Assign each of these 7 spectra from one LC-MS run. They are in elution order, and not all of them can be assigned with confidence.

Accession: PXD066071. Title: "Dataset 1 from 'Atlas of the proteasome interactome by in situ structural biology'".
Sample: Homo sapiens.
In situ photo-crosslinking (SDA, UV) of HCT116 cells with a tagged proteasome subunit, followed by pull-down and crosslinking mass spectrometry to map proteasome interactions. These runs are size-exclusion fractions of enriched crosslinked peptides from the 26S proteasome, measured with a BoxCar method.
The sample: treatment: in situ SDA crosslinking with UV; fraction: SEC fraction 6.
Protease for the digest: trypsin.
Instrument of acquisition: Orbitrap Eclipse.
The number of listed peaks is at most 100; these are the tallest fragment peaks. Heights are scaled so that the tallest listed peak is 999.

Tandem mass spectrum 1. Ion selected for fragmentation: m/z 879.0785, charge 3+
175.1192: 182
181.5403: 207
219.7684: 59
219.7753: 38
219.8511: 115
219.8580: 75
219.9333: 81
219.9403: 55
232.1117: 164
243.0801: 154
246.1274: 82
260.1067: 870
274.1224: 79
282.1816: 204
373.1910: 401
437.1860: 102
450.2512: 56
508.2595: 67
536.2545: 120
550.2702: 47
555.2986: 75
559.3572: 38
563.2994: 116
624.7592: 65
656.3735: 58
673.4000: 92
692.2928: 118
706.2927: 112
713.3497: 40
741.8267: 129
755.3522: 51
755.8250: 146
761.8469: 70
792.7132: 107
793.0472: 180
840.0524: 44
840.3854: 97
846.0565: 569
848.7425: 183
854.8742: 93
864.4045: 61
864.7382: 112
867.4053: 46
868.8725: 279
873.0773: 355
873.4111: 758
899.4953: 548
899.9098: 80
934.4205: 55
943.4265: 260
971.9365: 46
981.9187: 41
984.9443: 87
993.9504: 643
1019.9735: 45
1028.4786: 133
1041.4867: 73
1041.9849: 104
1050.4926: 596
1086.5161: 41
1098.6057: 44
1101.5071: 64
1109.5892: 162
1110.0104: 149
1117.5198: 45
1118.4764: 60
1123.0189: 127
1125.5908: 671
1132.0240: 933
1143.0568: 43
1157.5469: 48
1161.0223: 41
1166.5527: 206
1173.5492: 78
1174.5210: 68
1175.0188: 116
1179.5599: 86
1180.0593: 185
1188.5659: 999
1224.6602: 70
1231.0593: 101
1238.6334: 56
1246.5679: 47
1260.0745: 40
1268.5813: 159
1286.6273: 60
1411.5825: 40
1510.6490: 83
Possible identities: not identified

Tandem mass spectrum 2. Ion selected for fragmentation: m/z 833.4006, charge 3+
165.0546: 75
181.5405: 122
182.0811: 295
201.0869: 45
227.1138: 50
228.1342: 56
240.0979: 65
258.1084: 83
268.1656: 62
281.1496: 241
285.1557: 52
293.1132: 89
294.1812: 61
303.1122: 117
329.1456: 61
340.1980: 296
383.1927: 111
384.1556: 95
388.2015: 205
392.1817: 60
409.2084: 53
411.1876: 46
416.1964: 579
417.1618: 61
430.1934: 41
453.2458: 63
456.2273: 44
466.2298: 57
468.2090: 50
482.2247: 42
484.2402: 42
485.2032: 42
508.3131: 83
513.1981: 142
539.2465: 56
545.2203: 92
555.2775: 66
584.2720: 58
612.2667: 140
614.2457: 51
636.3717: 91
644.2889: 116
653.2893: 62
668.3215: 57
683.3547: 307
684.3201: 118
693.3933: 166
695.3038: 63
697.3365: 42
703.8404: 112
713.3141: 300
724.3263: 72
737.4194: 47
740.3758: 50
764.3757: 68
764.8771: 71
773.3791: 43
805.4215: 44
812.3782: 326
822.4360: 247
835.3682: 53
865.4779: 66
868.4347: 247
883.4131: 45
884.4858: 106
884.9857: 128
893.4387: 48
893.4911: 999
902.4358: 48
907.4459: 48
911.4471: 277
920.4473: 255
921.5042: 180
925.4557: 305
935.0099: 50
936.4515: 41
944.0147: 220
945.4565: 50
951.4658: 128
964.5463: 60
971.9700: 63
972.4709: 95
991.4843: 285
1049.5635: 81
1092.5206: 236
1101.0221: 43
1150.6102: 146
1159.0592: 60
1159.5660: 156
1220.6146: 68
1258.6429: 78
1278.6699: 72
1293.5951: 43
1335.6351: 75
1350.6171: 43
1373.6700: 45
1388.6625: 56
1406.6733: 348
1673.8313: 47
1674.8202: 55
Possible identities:
- LGGGMPGLGQGPPTDAPAVDTAEQVY (confident)
Monoisotopic mass: 2497.1795 Da; Protein match: 26S proteasome non-ATPase regulatory subunit 14 (PSMD14, O00487); Taxon: Homo sapiens
Peak labels:
182.08 → y(1)
228.13 → b(3)
268.17 → internal PGL
281.15 → y(2)
285.16 → b(4)
303.11 → internal GGGM
329.15 → internal AEQ
383.19 → internal PAVD
388.20 → a(5)
392.18 → y(3)-NH3
409.21 → y(3)
411.19 → internal PPTD
416.20 → b(5)
417.16 → internal DTAE
430.19 → internal TAEQ
453.25 → internal PGLGQ
482.22 → internal PPTDA
484.24 → internal PAVDT
555.28 → internal PAVDTA
683.35 → b(8)
740.38 → b(9)
868.43 → b(10)
907.45 → b(11)-H2O
925.46 → b(11)
1092.52 → y(10)
1220.61 → b(14)
1335.64 → b(15)
1388.66 → b(16)-H2O
1406.67 → b(16)
1673.83 → b(19)

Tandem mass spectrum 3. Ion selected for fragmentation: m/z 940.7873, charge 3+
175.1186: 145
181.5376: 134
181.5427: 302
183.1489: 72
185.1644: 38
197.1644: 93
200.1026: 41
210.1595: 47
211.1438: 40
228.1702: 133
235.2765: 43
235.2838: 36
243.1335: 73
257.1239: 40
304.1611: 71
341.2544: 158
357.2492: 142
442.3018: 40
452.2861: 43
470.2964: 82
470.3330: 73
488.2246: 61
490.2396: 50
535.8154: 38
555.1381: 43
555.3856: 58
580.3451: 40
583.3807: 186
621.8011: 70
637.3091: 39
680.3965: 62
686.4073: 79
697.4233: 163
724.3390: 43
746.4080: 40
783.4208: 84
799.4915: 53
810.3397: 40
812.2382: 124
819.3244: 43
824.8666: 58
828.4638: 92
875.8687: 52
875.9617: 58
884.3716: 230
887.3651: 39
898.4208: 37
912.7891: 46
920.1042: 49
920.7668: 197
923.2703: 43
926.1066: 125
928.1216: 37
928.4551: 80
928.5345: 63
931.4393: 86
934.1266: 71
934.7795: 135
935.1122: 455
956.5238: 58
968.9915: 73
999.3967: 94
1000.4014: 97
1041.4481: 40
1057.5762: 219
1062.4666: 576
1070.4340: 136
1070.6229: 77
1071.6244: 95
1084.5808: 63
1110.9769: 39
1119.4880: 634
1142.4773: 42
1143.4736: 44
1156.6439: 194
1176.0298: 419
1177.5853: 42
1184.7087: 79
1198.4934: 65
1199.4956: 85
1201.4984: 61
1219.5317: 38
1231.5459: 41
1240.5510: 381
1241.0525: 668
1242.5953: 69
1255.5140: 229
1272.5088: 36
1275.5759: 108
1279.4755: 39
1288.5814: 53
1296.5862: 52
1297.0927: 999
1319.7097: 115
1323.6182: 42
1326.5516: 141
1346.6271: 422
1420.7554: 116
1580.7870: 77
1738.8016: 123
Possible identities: no peptide assigned

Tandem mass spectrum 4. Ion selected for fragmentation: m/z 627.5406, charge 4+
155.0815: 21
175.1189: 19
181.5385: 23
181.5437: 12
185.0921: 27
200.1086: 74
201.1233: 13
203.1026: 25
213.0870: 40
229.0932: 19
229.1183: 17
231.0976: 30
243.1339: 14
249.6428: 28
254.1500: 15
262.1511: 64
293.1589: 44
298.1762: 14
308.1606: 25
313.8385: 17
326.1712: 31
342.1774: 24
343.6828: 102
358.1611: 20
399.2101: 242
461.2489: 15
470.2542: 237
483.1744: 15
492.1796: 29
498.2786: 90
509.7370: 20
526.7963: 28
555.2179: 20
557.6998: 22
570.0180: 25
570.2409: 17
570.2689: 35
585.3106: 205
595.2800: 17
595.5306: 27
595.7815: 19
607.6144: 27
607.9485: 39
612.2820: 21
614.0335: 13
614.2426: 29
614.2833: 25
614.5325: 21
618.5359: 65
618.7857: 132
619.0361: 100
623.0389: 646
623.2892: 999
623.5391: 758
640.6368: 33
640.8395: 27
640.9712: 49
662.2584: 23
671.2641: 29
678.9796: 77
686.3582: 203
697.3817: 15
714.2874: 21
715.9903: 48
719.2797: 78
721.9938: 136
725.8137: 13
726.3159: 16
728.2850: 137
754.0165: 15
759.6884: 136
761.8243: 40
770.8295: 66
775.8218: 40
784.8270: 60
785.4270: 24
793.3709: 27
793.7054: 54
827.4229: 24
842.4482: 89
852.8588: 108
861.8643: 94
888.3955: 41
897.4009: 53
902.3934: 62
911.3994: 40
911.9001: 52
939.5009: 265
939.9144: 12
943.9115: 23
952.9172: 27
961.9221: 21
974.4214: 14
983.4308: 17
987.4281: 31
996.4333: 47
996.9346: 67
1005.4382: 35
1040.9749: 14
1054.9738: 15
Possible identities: no reliable match

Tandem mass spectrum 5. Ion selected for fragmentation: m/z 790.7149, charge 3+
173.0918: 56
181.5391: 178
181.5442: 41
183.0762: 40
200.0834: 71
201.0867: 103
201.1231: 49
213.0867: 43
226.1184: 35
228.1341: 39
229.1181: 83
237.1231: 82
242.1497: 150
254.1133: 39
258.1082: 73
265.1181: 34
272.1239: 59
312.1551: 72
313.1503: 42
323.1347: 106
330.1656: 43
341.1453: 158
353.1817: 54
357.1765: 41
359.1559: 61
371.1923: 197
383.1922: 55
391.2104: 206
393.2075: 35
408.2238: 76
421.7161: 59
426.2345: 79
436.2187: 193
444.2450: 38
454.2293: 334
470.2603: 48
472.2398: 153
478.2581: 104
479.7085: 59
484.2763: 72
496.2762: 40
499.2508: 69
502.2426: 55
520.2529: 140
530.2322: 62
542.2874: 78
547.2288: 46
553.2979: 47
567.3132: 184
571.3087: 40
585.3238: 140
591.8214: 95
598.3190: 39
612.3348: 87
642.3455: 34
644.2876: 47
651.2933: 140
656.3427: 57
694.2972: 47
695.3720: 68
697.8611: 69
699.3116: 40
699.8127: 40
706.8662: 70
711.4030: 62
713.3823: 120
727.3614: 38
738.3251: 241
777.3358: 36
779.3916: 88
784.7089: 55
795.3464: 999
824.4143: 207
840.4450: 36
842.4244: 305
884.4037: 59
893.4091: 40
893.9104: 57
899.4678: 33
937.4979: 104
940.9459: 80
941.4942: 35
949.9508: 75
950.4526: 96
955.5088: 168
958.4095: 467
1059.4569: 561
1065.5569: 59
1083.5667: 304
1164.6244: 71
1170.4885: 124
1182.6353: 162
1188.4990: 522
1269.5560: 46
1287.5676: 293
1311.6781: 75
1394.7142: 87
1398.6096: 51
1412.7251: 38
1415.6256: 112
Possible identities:
- EAASILQELQVETYGSM(+15.99)EK(+100.02)K (probable)
Monoisotopic mass: 2369.1308 Da; Protein match: 26S proteasome non-ATPase regulatory subunit 12 (PSMD12, O00232); Taxon: Homo sapiens
Peak labels:
173.09 → a(2)
183.08 → b(2)-H2O
201.09 → b(2)
201.12 → internal SI
228.13 → internal QV
229.12 → internal VE
237.12 → internal TY-CO
242.15 → internal LQ
254.11 → b(3)-H2O
258.11 → internal QE
265.12 → internal TY
272.12 → b(3)
312.16 → internal VET-H2O
330.17 → internal VET
341.15 → b(4)-H2O
353.18 → internal LQE-H2O
357.18 → internal QVE
359.16 → b(4)
371.19 → internal LQE
444.25 → a(5)
454.23 → b(5)-H2O
470.26 → internal ELQV
472.24 → b(5)
479.71 → y(7)^2+
484.28 → internal ILQE
499.25 → internal QELQ
530.23 → y(8)^2+
567.31 → b(6)-H2O
585.32 → b(6)
644.29 → y(10)^2+
651.29 → y(4)
695.37 → b(7)-H2O
699.31 → y(11)-H2O^2+
699.81 → y(11)-NH3^2+
713.38 → b(7)
738.33 → y(5)
777.34 → y(6)-H2O
784.71 → precursor-H2O^3+
795.35 → y(6)
824.41 → b(8)-H2O
842.42 → b(8)
884.40 → y(14)-H2O^2+
893.41 → y(14)^2+
893.91 → y(14)^2+ iso1
937.50 → b(9)-H2O
940.95 → y(15)-H2O^2+
949.95 → y(15)^2+
950.45 → y(15)^2+ iso1
955.51 → b(9)
958.41 → y(7)
1059.46 → y(8)
1065.56 → b(10)-H2O
1083.57 → b(10)
1164.62 → b(11)-H2O
1170.49 → y(9)-H2O
1182.64 → b(11)
1188.50 → y(9)
1269.56 → y(10)-H2O
1287.57 → y(10)
1311.68 → b(12)
1394.71 → b(13)-H2O
1398.61 → y(11)-NH3
1412.73 → b(13)
1415.63 → y(11)

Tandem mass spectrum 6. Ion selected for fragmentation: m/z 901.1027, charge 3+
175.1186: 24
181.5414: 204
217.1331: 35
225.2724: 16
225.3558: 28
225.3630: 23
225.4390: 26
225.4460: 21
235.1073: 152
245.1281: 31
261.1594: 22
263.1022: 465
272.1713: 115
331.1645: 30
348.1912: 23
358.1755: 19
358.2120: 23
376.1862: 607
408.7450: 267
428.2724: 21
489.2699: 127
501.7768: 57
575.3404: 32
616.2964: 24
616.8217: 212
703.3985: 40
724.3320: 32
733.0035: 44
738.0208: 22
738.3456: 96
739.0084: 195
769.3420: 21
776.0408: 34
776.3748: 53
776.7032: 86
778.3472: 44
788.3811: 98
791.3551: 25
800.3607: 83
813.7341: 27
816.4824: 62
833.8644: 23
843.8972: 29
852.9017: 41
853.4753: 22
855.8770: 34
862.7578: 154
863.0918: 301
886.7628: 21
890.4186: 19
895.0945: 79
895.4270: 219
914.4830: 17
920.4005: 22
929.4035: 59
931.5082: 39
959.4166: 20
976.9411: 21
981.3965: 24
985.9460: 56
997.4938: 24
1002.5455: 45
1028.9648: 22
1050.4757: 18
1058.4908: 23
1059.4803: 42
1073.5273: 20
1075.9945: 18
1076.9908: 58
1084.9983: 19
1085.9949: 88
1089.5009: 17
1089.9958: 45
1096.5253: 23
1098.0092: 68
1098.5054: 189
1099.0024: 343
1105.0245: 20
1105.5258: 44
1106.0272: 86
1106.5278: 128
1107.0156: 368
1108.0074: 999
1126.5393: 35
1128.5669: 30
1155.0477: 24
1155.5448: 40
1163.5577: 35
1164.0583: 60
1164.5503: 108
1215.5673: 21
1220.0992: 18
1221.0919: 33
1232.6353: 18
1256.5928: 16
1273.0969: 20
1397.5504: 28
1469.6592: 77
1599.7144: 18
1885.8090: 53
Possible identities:
- DFLLPFLEEPMDTEADLQFRPR + a sodium ion in place of a proton (+21.982 Da) (site open) (probable)
Protein match: 26S proteasome non-ATPase regulatory subunit 3 (PSMD3, O43242); Taxon: Homo sapiens
Peak labels:
175.12 → y(1)
217.13 → internal PF-CO
235.11 → a(2)
245.13 → internal PF
261.16 → internal FL
263.10 → b(2)
272.17 → y(2)
348.19 → a(3)
358.18 → b(3)-H2O
358.21 → internal LPF
376.19 → b(3)
408.75 → y(6)^2+
428.27 → y(3)
489.27 → b(4)
501.78 → y(8)^2+
575.34 → y(4)
616.82 → y(10)^2+
703.40 → y(5)
776.04 → y(19)^3+
776.37 → y(19)^3+ iso1
776.70 → y(19)^3+ iso2
788.38 → y(13)^2+
813.73 → y(20)^3+
816.48 → y(6)
843.90 → y(14)-H2O^2+
852.90 → y(14)^2+
862.76 → y(21)^3+
863.09 → y(21)^3+ iso1
895.09 → precursor-H2O^3+
895.43 → precursor-NH3^3+
914.48 → y(7)-NH3
931.51 → y(7)
997.49 → b(8)
1002.55 → y(8)
1058.49 → y(17)^2+
1098.01 → y(18)-H2O^2+
1098.51 → y(18)-NH3^2+
1099.00 → y(18)-NH3^2+ iso1
1107.02 → y(18)^2+
1126.54 → b(9)
1155.05 → y(19)-NH3^2+
1155.54 → y(19)-NH3^2+ iso1
1163.56 → y(19)^2+
1164.06 → y(19)^2+ iso1
1164.55 → y(19)^2+ iso2
1215.57 → b(20)^2+
1220.10 → y(20)^2+
1232.64 → y(10)
1469.66 → b(12)
1885.81 → b(16)

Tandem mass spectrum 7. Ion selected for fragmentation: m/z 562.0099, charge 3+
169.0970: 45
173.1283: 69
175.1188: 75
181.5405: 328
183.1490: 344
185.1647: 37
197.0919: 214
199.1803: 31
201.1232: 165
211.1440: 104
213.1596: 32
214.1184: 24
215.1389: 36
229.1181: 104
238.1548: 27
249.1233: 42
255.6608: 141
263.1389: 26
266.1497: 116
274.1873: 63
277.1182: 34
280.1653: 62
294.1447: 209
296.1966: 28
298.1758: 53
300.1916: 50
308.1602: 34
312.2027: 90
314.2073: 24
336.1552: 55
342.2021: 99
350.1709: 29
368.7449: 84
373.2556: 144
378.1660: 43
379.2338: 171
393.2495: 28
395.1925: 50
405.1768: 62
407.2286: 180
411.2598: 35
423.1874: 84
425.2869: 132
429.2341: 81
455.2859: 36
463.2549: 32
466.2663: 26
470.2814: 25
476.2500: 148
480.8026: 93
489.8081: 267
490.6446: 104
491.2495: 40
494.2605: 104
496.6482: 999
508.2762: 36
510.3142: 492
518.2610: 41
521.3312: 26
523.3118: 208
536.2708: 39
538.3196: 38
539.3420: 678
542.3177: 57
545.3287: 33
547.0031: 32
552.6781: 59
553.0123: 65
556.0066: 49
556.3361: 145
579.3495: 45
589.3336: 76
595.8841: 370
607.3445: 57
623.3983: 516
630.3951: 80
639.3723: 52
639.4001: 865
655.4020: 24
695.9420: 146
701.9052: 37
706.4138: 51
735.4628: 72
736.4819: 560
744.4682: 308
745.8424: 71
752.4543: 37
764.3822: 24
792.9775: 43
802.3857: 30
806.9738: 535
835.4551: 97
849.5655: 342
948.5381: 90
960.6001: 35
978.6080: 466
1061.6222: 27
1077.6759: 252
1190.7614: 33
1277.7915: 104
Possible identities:
- VN(-17.03)PLSLVEIILHVVR (likely)
Peak labels:
169.10 → a(2)
173.13 → internal LS-CO
175.12 → y(1)
183.15 → internal PL-CO
185.16 → internal LV-CO
197.09 → b(2)
201.12 → internal LS
211.14 → internal PL
213.16 → internal LV
229.12 → internal VE
255.66 → y(4)^2+
266.15 → a(3)
274.19 → y(2)
277.12 → b(3)-NH3
280.17 → internal PLS-H2O
294.14 → b(3)
296.20 → internal LSL-H2O
298.18 → internal PLS
300.19 → internal SLV
308.16 → internal N(-17.03)PL
312.20 → y(5)^2+
314.21 → internal LSL
342.20 → internal LVE
368.74 → y(6)^2+
373.26 → y(3)
379.23 → a(4)
395.19 → internal N(-17.03)PLS
407.23 → b(4)
411.26 → internal PLSL
425.29 → y(7)^2+
429.23 → internal SLVE
455.29 → internal LVEI
466.27 → a(5)
476.25 → b(5)-H2O
480.80 → y(8)-H2O^2+
489.81 → y(8)^2+
494.26 → b(5)
496.65 → y(13)^3+
510.31 → y(4)
539.34 → y(9)^2+
556.01 → precursor-H2O^3+
556.34 → precursor-NH3^3+
579.35 → a(6)
589.33 → b(6)-H2O
595.88 → y(10)^2+
607.34 → b(6)
623.40 → y(5)
630.40 → y(11)-H2O^2+
639.37 → internal PLSLVE
639.40 → y(11)^2+
695.94 → y(12)^2+
706.41 → b(7)
735.46 → y(13)-H2O^2+
736.48 → y(6)
744.47 → y(13)^2+
792.98 → y(14)^2+
835.46 → b(8)
849.57 → y(7)
948.54 → b(9)
960.60 → y(8)-H2O
978.61 → y(8)
1061.62 → b(10)
1077.68 → y(9)
1190.76 → y(10)
1277.79 → y(11)